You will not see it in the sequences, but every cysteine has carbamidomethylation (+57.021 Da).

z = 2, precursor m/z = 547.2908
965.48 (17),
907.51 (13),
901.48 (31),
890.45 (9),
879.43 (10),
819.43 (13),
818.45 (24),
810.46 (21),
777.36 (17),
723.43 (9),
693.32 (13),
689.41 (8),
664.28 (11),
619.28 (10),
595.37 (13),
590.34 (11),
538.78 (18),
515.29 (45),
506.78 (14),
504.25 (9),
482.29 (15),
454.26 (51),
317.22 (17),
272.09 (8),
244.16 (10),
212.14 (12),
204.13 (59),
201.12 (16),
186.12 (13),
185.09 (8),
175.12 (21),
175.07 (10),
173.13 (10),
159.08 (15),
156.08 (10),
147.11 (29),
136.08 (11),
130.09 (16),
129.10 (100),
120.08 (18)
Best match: KM(+15.99)EVCLLGK - very strong, 99%
Modified residues: oxidation on M2
Formula: C46H84N12O14S2
Matched intensity: 58%
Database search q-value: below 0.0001
Protein's organism: Dicentrarchus labrax
Neutral mass: 1092.567 Da
Residues whose order the peaks leave open: none
Labelled peaks:
965.48 (17) "y8",
907.51 (13) "unassigned",
901.48 (31) "y8-CH4SO",
890.45 (9) "b7",
879.43 (10) "unassigned",
819.43 (13) "unassigned",
818.45 (24) "y7",
810.46 (21) "unassigned",
777.36 (17) "b6",
723.43 (9) "unassigned",
693.32 (13) "unassigned",
689.41 (8) "y6",
664.28 (11) "b5",
619.28 (10) "unassigned",
595.37 (13) "unassigned",
590.34 (11) "y5",
538.78 (18) "precursor-NH3++",
515.29 (45) "precursor-CH4SO++",
506.78 (14) "unassigned",
504.25 (9) "b4",
482.29 (15) "unassigned",
454.26 (51) "unassigned",
317.22 (17) "y3",
272.09 (8) "unassigned",
244.16 (10) "unassigned",
212.14 (12) "b2-CH4SO",
204.13 (59) "y2",
201.12 (16) "unassigned",
186.12 (13) "y2-H2O",
185.09 (8) "unassigned",
175.12 (21) "unassigned",
175.07 (10) "unassigned",
173.13 (10) "unassigned",
159.08 (15) "unassigned",
156.08 (10) "unassigned",
147.11 (29) "y1",
136.08 (11) "unassigned",
130.09 (16) "y1-NH3",
129.10 (100) "y1-H2O",
120.08 (18) "unassigned"

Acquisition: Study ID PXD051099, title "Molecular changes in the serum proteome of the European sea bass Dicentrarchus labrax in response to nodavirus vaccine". organism=Dicentrarchus labrax. Serum proteins run briefly into SDS-PAGE, excised as a single band, trypsin digested; peptides separated by reverse-phase nanoLC (Vanquish Neo) and analysed label-free on an Orbitrap Exploris 480. Experimental condition: material: blood serum. The digestion used trypsin. Source instrument: Orbitrap Exploris 480.